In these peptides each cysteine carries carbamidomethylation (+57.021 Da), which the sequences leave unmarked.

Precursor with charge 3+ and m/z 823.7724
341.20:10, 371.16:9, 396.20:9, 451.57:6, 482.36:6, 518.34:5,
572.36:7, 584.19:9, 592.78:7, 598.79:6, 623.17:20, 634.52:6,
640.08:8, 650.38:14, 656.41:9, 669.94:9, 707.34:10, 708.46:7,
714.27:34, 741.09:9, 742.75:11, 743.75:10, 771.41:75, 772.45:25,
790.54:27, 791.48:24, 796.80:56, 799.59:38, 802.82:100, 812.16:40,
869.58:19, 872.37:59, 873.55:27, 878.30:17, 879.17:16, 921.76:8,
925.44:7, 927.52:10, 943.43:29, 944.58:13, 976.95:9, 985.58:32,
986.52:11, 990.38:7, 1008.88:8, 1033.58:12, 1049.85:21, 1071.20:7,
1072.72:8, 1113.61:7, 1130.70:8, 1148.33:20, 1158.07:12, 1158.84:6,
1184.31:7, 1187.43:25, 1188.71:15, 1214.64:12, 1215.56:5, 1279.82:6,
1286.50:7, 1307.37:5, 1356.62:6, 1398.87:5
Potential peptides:
- (+26)-KGDSSAEELKLATQLTGPVM(ox)PVR (confidence 0.85)
- something unlisted (confidence 0.15)
Mods: an acetaldehyde adduct on the N-terminus and oxidation on M20
Calculated monoisotopic mass: 2468.2945 Da
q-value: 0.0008
Species: Homo sapiens
Observed mass: 2468.295 Da
Residues whose order the peaks leave open: G2-A6, E7-L9, P18-V19, P21-V22
Interpreted peaks: 371.16 = y3 +PVR, 518.34 = y4 +M(ox), 714.27 = y6 +PV, 771.41 = y7 +G, 872.37 = y8 +T, 985.58 = y9 +L, 1113.61 = y10 +Q, 1214.64 = y11 +T, 1398.87 = y13 +LA, 1158.07 = y22^2+, 572.36 = b6, 943.43 = b9 +EEL, 592.78 = b11^2+ +KL, 1356.62 = b13 +AT, 742.75 = b14^2+ +Q, 799.59 = b15^2+ +L, 878.30 = b17^2+ +TG, 1049.85 = b20^2+ +PVM(ox), 1148.33 = b22^2+ +PV, 598.79 = y11-18^2+, 634.52 = y12-18^2+, 396.20 = b4-18, 925.44 = b9-18, 669.94 = b13-18^2+, 790.54 = b15-18^2+, 869.58 = b17-18^2+, 772.45 = y7 isotope, 873.55 = y8 isotope, 944.58 = b9 isotope, 986.52 = y9 isotope, 1215.56 = y11 isotope

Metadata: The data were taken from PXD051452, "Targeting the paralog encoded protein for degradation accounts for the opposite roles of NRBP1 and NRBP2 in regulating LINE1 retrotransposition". Biological source: Homo sapiens. CHAPS lysis, anti-NRBP1/2 or IgG immunoprecipitation on Protein G Dynabeads, 4–12% Bis-Tris gel, in-gel trypsin digestion; nanoLC C18 on LTQ Orbitrap XL (TOP5) or Orbitrap Elite (TOP25), data-dependent acquisition. The sample: strain: MCF-7; material: cells; extract: immunoprecipitate, in-gel trypsin digest. For digestion, trypsin was used. Fragment m/z values are accurate only to about 0.5.